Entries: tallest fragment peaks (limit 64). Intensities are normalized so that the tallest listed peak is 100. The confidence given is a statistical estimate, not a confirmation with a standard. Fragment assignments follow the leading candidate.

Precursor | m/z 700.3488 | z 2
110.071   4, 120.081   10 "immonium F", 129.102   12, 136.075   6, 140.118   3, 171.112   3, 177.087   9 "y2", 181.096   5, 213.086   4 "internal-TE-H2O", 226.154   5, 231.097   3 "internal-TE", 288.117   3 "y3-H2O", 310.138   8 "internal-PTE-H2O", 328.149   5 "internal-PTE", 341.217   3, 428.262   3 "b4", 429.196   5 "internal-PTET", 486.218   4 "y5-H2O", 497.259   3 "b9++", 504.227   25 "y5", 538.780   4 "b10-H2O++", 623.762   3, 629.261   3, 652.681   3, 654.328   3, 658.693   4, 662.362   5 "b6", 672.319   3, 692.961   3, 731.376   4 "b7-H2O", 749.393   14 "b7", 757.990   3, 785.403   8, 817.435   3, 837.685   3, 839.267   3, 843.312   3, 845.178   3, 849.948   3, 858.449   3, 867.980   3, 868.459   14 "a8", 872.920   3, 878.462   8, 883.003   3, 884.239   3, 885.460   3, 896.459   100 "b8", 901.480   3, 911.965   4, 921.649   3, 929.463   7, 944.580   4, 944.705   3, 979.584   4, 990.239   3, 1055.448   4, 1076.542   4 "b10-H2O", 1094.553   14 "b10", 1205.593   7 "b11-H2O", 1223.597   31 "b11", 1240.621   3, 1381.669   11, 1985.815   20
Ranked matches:
1) RSLASFSFPTETG	99%
Theoretical neutral mass: 1398.6779 Da | Precursor error: +3.6 ppm | Backbone bonds with an ion: 7 of 12 | Protein match: T-cell immunoreceptor with Ig and ITIM domains (TIGIT, E1BF67) | Observed mass: 1398.683 Da

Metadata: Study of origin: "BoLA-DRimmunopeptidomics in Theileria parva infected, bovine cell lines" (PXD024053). The biological material was derived from Bos taurus. A protease was not used on the sample before the peptides were measured.